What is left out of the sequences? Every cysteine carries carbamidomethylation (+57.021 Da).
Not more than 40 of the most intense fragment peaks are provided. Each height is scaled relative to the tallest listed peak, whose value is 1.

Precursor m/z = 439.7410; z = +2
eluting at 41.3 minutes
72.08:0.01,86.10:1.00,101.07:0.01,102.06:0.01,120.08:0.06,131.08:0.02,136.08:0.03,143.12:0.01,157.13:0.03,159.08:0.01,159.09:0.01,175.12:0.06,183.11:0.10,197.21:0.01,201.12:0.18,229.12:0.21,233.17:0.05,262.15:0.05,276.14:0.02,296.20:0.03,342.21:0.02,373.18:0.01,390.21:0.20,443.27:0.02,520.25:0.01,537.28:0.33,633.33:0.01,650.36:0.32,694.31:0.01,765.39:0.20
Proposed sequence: LDLFQSR
Confidence: 99%
Chemical formula: C39H63N11O12
Precursor mass error: +1.9 ppm
Backbone bonds with an ion: 6 of 6
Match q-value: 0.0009
Source protein: NADP-dependent oxidoreductase domain-containing protein (SMACR_09251, A0A8S8ZJJ8)
Position in protein: 78-84
Taxon: Sordaria macrospora
Explained peaks: 86.10 = imm. L/I; 101.07 = imm. Q; 120.08 = imm. F; 175.12 = y1; 201.12 = a2; 229.12 = b2; 262.15 = y2; 276.14 = int. FQ; 342.21 = b3; 373.18 = y3-NH3; 390.21 = y3; 520.25 = y4-NH3; 537.28 = y4; 633.33 = y5-NH3; 650.36 = y5; 765.39 = y6

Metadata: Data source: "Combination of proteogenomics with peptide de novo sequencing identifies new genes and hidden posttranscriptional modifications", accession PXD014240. Organism(s): Sordaria macrospora. Proteolytic enzyme: trypsin.